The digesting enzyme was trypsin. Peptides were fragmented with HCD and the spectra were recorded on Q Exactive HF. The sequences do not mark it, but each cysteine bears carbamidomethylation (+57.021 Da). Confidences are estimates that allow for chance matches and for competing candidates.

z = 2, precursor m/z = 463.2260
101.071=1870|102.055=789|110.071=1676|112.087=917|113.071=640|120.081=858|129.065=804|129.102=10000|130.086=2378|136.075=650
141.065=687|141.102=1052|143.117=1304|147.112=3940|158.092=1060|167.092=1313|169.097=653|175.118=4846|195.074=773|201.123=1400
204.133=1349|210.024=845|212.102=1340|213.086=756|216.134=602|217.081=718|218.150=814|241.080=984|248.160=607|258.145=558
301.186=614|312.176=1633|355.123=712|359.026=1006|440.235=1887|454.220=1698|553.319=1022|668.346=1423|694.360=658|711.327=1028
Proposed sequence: QEDIQHR (prob. 0.99)
Modifications: none; Theoretical neutral mass: 924.4413 Da; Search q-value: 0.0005; Observed mass: 924.437 Da
Annotated peaks: 175.118 (y1), 440.235 (y3), 101.071 (a1), 454.220 (precursor-H2O^2), 110.071 (imm H), 312.176 (y2), 668.346 (y5), 158.092 (y1-NH3), 553.319 (y4), 241.080 (b2-NH3), 112.087 (imm R-NH3), 102.055 (imm E), 355.123 (b3-H2O)